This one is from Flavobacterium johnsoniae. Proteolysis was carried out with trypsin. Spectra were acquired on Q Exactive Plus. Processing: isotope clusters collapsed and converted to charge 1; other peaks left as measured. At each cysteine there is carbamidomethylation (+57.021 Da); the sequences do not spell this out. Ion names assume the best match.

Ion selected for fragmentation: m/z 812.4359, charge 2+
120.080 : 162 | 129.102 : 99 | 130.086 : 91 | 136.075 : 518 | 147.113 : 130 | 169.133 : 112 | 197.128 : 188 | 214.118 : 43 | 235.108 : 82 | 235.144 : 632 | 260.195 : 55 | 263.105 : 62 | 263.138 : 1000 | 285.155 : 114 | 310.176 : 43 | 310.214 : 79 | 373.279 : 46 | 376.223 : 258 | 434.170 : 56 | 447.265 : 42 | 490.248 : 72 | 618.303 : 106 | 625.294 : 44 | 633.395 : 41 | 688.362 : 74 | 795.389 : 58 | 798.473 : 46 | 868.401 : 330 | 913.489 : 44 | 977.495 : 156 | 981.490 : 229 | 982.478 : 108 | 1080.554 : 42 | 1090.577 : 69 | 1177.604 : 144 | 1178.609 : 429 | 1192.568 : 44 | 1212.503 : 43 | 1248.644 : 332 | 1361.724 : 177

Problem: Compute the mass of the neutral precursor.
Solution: 1622.857 Da [(m/z − 1.00728) × 2].

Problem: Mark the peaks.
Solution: b2 = 263.138 | a2 = 235.144 | imm(Y) = 136.075 | y11 = 1248.644 | y7 = 868.401 | b3 = 376.223 | y8 = 981.490 | internal PV = 197.128 | y12 = 1361.724 | y10 = 1177.604 | y1 = 147.113 | internal PV-CO = 169.133 | y5 = 618.303 | y1-H2O = 129.102 | y1-NH3 = 130.086 | internal PVI = 310.214 | internal PVISYQ = 688.362 | y4 = 490.248 | b4 = 447.265 | y9 = 1080.554

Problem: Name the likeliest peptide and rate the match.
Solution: YVIAPVISYQIDDK, very strong, 99%

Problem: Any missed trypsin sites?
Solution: Missed cleavages: none.

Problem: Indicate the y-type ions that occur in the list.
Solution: y1, y4, y5, y7, y8, y9, y10, y11 and y12.